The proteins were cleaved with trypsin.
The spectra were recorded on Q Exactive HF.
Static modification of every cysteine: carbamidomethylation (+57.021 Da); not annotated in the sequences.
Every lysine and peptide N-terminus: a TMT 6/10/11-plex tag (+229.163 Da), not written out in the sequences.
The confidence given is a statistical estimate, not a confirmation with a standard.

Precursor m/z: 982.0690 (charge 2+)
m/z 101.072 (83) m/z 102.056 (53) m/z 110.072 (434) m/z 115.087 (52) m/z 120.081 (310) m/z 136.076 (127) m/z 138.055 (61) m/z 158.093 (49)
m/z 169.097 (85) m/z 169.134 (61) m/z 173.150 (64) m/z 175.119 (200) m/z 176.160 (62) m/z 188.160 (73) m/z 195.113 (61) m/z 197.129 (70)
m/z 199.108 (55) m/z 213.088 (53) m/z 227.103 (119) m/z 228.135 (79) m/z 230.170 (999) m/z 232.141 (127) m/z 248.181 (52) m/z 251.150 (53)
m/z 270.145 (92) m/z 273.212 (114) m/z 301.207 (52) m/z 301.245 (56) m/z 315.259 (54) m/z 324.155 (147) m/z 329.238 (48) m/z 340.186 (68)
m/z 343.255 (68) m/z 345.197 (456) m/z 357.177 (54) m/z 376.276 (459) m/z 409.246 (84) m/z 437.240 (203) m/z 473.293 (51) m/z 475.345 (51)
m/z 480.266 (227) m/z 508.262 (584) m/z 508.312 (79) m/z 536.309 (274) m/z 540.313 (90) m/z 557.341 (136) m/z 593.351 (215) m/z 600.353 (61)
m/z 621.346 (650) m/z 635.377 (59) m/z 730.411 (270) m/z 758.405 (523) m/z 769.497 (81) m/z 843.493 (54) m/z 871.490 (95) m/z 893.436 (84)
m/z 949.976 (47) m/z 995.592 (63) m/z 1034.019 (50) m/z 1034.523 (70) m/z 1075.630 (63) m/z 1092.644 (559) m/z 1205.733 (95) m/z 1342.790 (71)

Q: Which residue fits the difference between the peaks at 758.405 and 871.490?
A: The peaks are 113.085 apart, matching leucine or isoleucine (L/I) with residue mass 113.084.

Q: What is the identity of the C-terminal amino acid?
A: Arginine, symbol R.

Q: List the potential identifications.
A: {"DYLHLPPEIVPATLR": "high, 99%"}

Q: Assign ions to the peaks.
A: 230.170 is tag ion, 621.346 is b3+, 508.262 is b2+, 1092.644 is y10+, 758.405 is b4+, 345.197 is b1+, 110.072 is H immonium, 536.309 is internal PPEIV, 730.411 is a4+, 480.266 is a2+, 593.351 is a3+, 437.240 is internal LPPE, 175.119 is y1+, 324.155 is internal PPE, 557.341 is y5+, 136.076 is Y immonium, 227.103 is internal PE, 871.490 is b5+, 1205.733 is y11+, 270.145 is internal PAT, 540.313 is y5-NH3+, 169.097 is internal PA, 769.497 is y7+, 1342.790 is y12+, 197.129 is internal VP, 340.186 is internal PEI, 995.592 is y9+, 169.134 is internal VP-CO, 195.113 is internal PP, 199.108 is internal PE-CO, 843.493 is a5+, 102.056 is E immonium, 251.150 is internal LH, 158.093 is y1-NH3+

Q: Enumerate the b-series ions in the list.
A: b1, b2, b3, b4 and b5.

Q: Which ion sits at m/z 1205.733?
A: mz=1205.733; ion=y11+; description=the last 11 residues (LPPEIVPATLR), charge 1+

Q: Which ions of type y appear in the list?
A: y1, y5, y7, y9, y10, y11 and y12.